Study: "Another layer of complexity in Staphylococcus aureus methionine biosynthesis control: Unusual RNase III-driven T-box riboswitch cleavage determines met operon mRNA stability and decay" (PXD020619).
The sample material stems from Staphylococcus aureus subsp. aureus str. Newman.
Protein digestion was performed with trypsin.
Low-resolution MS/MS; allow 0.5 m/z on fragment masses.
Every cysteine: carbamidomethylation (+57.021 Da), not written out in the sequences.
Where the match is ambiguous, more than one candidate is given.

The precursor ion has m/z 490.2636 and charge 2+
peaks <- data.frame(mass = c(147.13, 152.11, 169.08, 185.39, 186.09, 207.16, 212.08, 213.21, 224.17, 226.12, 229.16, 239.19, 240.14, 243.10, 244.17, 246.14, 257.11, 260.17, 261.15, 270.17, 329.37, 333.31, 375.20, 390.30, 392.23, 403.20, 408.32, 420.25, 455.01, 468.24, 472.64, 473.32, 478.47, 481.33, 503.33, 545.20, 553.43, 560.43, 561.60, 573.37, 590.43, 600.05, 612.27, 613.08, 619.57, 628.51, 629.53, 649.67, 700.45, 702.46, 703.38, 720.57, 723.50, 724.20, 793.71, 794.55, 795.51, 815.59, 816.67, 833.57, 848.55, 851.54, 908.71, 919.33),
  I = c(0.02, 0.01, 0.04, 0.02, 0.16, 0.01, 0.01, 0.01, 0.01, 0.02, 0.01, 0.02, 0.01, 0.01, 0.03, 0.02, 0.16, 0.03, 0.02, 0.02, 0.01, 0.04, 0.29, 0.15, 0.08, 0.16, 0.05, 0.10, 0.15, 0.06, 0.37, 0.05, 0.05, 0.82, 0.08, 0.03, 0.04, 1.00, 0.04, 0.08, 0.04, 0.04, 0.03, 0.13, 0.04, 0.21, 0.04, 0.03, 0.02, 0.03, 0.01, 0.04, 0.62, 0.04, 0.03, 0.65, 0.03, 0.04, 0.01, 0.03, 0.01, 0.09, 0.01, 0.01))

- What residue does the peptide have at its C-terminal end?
  That is lysine (K).

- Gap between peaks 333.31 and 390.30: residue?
  The gap equals 56.99 and corresponds to glycine (G), which has a residue mass of 57.02.

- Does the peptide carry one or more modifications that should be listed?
  The answer is no.

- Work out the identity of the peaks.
  147.13 y1 +K, 333.31 y3 +SV, 390.30 y4 +G, 503.33 y5 +L, 560.43 y6 +G, 723.50 y7 +Y, 794.55 y8 +A, 455.01 y9++ +N, 186.09 b2 +AN, 257.11 b3 +A, 420.25 b4 +Y, 590.43 b6 +GL, 833.57 b9 +GSV, 169.08 b2-NH3, 239.19 b3-H2O, 403.20 b4-NH3, 573.37 b6-NH3, 815.59 b9-H2O, 392.23 a4, 481.33 parent-H2O++, 561.60 y6 iso1, 795.51 y8 iso1, 816.67 b9-H2O iso1

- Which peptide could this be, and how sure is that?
  ANAYGLGSVK
ID confidence: high

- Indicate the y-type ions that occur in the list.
  y1, y3, y4, y5, y6, y7, y8 and y9.